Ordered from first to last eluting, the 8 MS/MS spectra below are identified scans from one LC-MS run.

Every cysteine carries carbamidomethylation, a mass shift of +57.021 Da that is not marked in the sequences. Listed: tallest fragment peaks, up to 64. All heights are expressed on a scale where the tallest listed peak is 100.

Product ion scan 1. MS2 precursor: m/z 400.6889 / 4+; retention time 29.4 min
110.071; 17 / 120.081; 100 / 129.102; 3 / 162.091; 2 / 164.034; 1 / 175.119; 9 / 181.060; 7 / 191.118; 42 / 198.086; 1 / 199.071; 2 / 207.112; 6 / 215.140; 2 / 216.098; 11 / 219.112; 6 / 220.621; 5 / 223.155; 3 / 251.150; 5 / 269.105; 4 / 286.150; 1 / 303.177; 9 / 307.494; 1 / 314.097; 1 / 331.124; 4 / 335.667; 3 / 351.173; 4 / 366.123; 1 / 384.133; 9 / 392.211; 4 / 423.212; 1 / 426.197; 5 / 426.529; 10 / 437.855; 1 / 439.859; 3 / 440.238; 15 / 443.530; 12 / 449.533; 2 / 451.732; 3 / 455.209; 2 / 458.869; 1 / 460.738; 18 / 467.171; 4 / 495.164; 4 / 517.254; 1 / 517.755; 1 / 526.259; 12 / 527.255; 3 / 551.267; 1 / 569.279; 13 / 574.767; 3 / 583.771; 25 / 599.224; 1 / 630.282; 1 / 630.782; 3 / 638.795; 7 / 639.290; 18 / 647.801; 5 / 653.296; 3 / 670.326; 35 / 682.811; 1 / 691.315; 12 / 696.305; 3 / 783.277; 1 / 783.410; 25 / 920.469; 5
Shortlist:
- AFSQN(deam)MHLTEHQR (0.95)
Bond coverage: 11 of 12
Protein's organism: Homo sapiens
Ions assigned: 110.071 H immonium; 120.081 F immonium; 175.119 y1; 191.118 a2; 198.086 internal-SQ-18; 215.140 internal-LT; 216.098 internal-SQ; 219.112 b2; 220.621 y3^2; 223.155 internal-HL-28; 251.150 internal-HL; 269.105 internal-MH; 286.150 y2-17; 303.177 y2; 307.494 y7^3; 331.124 internal-SQN(deam); 335.667 y5^2; 351.173 y8^3; 384.133 internal-N(deam)MH; 392.211 y6^2; 423.212 y3-17; 440.238 y3; 451.732 y7-18^2; 460.738 y7^2; 517.254 y8-18^2; 517.755 y8-18^2 iso1; 526.259 y8^2; 551.267 y4-18; 569.279 y4; 574.767 y9-18^2; 583.771 y9^2; 638.795 y10-18^2; 639.290 y10-17^2; 647.801 y10^2; 653.296 y5-17; 670.326 y5; 691.315 y11^2; 783.410 y6; 920.469 y7

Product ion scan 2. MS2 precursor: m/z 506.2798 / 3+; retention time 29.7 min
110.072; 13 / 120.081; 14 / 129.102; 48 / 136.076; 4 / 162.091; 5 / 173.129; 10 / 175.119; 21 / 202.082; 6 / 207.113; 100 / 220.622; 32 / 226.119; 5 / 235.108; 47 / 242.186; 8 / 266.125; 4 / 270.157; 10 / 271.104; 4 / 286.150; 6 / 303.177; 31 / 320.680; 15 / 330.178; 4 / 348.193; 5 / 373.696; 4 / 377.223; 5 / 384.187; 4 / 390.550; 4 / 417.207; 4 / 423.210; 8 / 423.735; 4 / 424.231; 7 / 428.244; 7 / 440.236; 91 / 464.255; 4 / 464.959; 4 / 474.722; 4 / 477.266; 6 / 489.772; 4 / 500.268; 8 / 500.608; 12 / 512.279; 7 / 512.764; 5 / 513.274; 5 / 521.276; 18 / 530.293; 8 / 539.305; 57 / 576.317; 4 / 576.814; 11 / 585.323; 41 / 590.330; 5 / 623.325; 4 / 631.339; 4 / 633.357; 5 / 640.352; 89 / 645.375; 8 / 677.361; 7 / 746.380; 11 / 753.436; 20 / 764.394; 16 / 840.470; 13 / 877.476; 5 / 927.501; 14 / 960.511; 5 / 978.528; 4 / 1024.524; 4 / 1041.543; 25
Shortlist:
- SFIKNSSLTVHQR (0.99)
Bond coverage: 12 of 12
Protein's organism: Homo sapiens
Ions assigned: 110.072 H immonium; 120.081 F immonium; 175.119 y1; 202.082 internal-NS; 207.113 a2; 220.622 y3^2; 235.108 b2; 242.186 internal-IK; 266.125 internal-HQ; 270.157 y4^2; 286.150 y2-17; 303.177 y2; 320.680 y5^2; 330.178 b3-18; 348.193 b3; 373.696 b7-18^2; 377.223 y6^2; 390.550 y10^3; 417.207 internal-KNSS; 423.210 y3-17; 428.244 y11^3; 440.236 y3; 464.255 y8^2; 477.266 y12^3; 500.608 prec-17^3; 512.764 y9-17^2; 521.276 y9^2; 530.293 b10-18^2; 539.305 y4; 576.317 y10-18^2; 576.814 y10-17^2; 585.323 y10^2; 590.330 b5; 623.325 y5-17; 633.357 y11-17^2; 640.352 y5; 677.361 b6; 746.380 b7-18; 753.436 y6; 764.394 b7; 840.470 y7; 877.476 b8; 927.501 y8; 960.511 b9-18; 978.528 b9; 1024.524 y9-17; 1041.543 y9

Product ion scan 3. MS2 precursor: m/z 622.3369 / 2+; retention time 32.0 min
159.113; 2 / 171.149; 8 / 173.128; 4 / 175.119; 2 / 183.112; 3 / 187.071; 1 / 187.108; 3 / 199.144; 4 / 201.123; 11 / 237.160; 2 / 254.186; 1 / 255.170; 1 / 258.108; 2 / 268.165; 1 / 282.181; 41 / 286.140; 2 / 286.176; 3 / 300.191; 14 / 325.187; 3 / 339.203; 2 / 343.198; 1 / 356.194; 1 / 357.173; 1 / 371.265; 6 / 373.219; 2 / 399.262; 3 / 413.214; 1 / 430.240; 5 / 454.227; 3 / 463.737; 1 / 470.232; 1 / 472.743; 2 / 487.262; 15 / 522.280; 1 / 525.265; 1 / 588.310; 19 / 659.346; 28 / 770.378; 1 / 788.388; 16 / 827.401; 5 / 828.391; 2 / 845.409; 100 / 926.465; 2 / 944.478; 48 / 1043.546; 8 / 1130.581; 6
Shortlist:
- LSVVGEATGGPTR (0.99)
Bond coverage: 11 of 12
Protein's organism: Homo sapiens
Ions assigned: 159.113 internal-SV-28; 171.149 internal-VV-28; 173.128 a2; 175.119 y1; 183.112 b2-18; 187.071 internal-GE; 187.108 internal-SV; 199.144 internal-VV; 201.123 b2; 258.108 internal-GEA; 268.165 internal-SVV-18; 282.181 b3-18; 286.140 internal-VGE; 286.176 internal-SVV; 300.191 b3; 343.198 internal-SVVG; 356.194 y3-17; 371.265 a4; 373.219 y3; 399.262 b4; 413.214 y4-17; 430.240 y4; 463.737 y10-18^2; 470.232 y5-17; 472.743 y10^2; 487.262 y5; 522.280 y11^2; 588.310 y6; 659.346 y7; 770.378 y8-18; 788.388 y8; 827.401 y9-18; 828.391 y9-17; 845.409 y9; 926.465 y10-18; 944.478 y10; 1043.546 y11; 1130.581 y12

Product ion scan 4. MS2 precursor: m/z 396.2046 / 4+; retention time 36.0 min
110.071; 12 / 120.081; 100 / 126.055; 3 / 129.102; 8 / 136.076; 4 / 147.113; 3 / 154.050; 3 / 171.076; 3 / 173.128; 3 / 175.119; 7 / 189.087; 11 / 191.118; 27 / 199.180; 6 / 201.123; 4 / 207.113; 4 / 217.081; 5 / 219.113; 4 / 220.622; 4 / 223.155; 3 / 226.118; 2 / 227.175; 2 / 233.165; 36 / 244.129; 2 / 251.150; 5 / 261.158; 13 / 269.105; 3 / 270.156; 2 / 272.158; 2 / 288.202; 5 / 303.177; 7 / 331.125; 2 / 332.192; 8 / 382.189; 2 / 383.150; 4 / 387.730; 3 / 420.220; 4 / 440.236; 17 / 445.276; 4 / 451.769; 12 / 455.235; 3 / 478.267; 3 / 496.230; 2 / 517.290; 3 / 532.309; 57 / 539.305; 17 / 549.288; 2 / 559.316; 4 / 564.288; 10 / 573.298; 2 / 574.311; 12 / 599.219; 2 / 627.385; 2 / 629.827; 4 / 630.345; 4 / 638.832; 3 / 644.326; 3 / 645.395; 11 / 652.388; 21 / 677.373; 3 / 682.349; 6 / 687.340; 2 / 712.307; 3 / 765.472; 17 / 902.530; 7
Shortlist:
- AFSQ(deam)NMHLIVHQR (0.95)
Bond coverage: 11 of 12
Protein's organism: Homo sapiens
Ions assigned: 110.071 H immonium; 120.081 F immonium; 175.119 y1; 189.087 internal-SQ(deam)-28; 191.118 a2; 199.180 internal-LI-28; 217.081 internal-SQ(deam); 219.113 b2; 220.622 y3^2; 223.155 internal-HL-28; 227.175 internal-LI; 251.150 internal-HL; 269.105 internal-MH; 270.156 y4^2; 303.177 y2; 331.125 internal-SQ(deam)N; 382.189 internal-MHL; 383.150 internal-NMH; 440.236 y3; 451.769 y7^2; 455.235 y11^3; 496.230 internal-NMHL; 517.290 y8^2; 539.305 y4; 574.311 y9^2; 638.832 y10^2; 652.388 y5; 682.349 y11^2; 765.472 y6; 902.530 y7

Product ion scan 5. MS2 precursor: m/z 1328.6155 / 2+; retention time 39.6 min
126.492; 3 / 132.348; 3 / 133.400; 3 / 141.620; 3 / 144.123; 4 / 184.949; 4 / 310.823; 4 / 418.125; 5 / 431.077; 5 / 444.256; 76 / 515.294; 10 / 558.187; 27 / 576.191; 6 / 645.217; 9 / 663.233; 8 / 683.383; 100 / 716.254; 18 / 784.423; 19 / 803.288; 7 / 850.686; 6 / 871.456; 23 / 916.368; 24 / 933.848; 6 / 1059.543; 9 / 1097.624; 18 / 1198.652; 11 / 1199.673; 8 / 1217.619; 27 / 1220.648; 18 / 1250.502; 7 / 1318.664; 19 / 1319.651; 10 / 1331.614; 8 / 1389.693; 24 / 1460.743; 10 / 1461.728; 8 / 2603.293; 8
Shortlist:
- (carb)-M(ox)EDSASASLSSAAATGTSTSTPAAPTAR (0.90)
Bond coverage: 10 of 27
Protein's organism: Homo sapiens
Ions assigned: 444.256 y4; 515.294 y5; 683.383 y7; 784.423 y8; 871.456 y9; 1059.543 y11; 1217.619 y13; 1318.664 y14; 1389.693 y15; 1460.743 y16

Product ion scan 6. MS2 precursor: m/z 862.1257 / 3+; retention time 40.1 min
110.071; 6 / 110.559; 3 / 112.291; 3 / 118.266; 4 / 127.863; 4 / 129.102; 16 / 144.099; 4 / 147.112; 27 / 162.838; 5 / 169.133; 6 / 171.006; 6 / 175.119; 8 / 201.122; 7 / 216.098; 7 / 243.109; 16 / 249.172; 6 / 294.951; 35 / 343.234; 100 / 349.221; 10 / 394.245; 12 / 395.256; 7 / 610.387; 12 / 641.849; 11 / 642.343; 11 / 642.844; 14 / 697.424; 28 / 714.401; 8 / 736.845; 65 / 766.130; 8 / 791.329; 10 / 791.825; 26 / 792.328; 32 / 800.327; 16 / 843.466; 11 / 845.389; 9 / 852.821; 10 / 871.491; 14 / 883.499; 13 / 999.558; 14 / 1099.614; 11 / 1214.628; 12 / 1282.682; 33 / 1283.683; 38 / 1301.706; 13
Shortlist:
- KPPAPPSPVQSQSPSTNWSPAVPVK selected as M+1 (0.90)
Bond coverage: 9 of 24
Protein's organism: Homo sapiens
Ions assigned: 129.102 y1-18; 147.112 y1; 216.098 internal-QS; 343.234 y3; 349.221 y7^2; 394.245 b4; 610.387 y6; 641.849 y12^2; 642.343 b13-18^2; 642.844 b13-17^2; 697.424 y7; 871.491 b9; 883.499 y8; 999.558 b10; 1282.682 y12; 1283.683 b13-18; 1301.706 b13

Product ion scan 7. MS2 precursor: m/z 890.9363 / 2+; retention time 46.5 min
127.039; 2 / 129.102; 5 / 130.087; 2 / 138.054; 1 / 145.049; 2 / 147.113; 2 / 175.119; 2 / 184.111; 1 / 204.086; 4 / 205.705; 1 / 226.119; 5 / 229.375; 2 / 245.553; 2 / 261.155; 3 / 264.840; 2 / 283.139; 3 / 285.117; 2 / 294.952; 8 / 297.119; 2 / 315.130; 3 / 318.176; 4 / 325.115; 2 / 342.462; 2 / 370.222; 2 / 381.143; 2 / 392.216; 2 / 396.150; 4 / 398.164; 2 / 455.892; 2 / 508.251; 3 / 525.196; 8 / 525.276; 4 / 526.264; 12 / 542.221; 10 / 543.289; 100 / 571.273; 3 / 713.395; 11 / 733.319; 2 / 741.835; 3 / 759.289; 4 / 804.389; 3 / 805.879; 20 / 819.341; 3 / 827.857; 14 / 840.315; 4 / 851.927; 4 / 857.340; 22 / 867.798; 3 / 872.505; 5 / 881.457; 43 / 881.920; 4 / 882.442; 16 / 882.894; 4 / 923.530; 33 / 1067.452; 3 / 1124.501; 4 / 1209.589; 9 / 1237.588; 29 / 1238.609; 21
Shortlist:
- (ac)-GDAGAEWEPLGIPQGNK (0.90)
Bond coverage: 6 of 16
Protein's organism: Homo sapiens
Ions assigned: 129.102 y1-18; 130.087 y1-17; 147.113 y1; 261.155 y2; 283.139 internal-PQG; 315.130 internal-DAGA; 318.176 y3; 325.115 b4-18; 396.150 b5-18; 525.196 b6-18; 526.264 y5-17; 542.221 internal-EWEP; 543.289 y5; 713.395 y7; 840.315 b8-18; 881.920 prec-18^2; 923.530 y9

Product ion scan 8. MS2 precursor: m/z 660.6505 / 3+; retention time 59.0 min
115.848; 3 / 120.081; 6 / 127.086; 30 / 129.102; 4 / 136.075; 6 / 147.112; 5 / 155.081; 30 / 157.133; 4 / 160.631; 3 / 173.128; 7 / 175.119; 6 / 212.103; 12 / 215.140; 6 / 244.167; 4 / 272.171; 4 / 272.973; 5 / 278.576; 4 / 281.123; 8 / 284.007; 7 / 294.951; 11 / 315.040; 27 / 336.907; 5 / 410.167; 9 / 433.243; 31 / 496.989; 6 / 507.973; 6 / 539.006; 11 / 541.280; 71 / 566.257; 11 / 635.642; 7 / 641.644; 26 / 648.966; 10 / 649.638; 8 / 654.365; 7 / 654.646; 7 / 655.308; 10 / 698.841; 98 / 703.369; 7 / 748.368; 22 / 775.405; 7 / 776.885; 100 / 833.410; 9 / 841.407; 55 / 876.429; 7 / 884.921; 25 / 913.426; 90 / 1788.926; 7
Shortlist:
- GPGSEGVWEPGSWPERPR (0.99)
Bond coverage: 11 of 17
Protein's organism: Homo sapiens
Ions assigned: 127.086 a2; 155.081 b2; 175.119 y1; 212.103 b3; 272.171 y2; 281.123 b4-18; 410.167 b5-18; 541.280 y9^2; 566.257 b7-18; 641.644 y17^3; 654.365 y5; 654.646 prec-18^3; 698.841 y11^2; 748.368 y12^2; 776.885 y13^2; 841.407 y14^2; 884.921 y15^2; 913.426 y16^2

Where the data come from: Sample from Homo sapiens. Digestion enzyme: trypsin. Ion dissociation was performed by HCD.